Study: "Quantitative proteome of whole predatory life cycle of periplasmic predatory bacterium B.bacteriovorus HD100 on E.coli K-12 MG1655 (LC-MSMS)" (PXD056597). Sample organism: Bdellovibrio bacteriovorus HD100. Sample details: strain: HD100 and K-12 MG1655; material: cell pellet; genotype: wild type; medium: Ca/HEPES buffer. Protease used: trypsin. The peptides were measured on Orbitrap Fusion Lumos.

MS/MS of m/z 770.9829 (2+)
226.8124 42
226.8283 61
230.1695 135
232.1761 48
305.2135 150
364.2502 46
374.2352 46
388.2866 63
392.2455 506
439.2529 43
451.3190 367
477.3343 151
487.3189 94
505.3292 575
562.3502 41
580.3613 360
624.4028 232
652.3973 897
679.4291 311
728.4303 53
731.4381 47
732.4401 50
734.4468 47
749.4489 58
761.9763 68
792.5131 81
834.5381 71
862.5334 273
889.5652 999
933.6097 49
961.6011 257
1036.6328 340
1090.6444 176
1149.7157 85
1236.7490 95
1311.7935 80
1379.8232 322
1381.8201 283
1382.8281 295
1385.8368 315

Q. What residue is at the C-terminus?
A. Lysine (K)

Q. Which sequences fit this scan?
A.
* (tmtpro)-SIFPLVEK(tmtpro) [99%]

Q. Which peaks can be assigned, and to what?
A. 305.2135 [intact tag], 364.2502 [a1], 392.2455 [b1], 439.2529 [PLVE internal], 451.3190 [y1], 477.3343 [a2], 487.3189 [b2-H2O], 505.3292 [b2], 562.3502 [y2-H2O], 580.3613 [y2], 624.4028 [a3], 652.3973 [b3], 679.4291 [y3], 731.4381 [b4-H2O], 749.4489 [b4], 761.9763 [prec-H2O 2+], 792.5131 [y4], 834.5381 [a5], 862.5334 [b5], 889.5652 [y5], 933.6097 [a6], 961.6011 [b6], 1036.6328 [y6], 1090.6444 [b7], 1149.7157 [y7]